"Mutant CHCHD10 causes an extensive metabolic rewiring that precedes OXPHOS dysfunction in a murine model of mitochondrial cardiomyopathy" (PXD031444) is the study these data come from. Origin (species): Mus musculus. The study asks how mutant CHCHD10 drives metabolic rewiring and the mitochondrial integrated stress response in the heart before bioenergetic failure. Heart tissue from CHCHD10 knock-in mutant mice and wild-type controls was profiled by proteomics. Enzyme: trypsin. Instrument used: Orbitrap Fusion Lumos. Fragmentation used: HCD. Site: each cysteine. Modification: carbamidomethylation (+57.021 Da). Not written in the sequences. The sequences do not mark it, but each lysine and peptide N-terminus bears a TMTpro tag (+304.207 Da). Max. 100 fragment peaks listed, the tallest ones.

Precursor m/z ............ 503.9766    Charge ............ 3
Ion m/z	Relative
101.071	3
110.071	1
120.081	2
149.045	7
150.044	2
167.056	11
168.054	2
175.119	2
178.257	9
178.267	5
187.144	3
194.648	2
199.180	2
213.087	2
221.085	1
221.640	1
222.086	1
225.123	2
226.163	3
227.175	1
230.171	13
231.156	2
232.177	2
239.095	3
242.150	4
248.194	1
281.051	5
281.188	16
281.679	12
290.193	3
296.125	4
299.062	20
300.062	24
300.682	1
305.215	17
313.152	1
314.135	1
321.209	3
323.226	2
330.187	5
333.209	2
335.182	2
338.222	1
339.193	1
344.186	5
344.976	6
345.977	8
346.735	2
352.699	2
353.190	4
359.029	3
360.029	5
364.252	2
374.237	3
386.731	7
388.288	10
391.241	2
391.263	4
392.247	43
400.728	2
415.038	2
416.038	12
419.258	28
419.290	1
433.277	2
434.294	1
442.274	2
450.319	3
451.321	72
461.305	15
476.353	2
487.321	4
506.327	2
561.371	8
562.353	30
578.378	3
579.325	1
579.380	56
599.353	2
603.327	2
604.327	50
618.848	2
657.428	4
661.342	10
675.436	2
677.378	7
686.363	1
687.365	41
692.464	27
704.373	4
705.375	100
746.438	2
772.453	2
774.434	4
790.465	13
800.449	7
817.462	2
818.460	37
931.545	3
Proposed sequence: SPDTILQK
Confidence: near certain, 99%
Could also be: none found
PTMs: only the fixed ones | Formula: C55[13C]14H118N12[15N]4O20 | Precursor error: +1.3 ppm | Share of listed intensity explained: 65% | Bond coverage: 6 of 7 | Protein: Eukaryotic translation initiation factor 2 subunit 2 (Eif2s2, Q99L45) | Residues: 284-291 | Protein's organism: Mus musculus | Neutral mass: 1508.908 Da | Stretches of unproven order: P2-D3
Explained peaks:
101.071  immonium Q
199.180  internal-IL-CO
213.087  internal-PD
226.163  y1^2
227.175  internal-IL
242.150  internal-LQ
281.679  y2-NH3^2
290.193  y2^2
296.125  internal-PDT-H2O
305.215  tag ion
314.135  internal-PDT
338.222  y3-NH3^2
346.735  y3^2
364.252  a1
392.247  b1
434.294  y1-NH3
451.321  y1
461.305  a2
561.371  y2-H2O
562.353  y2-NH3
579.380  y2
604.327  b3
675.436  y3-NH3
677.378  a4
687.365  b4-H2O
692.464  y3
705.375  b4
790.465  a5
800.449  b5-H2O
818.460  b5
931.545  b6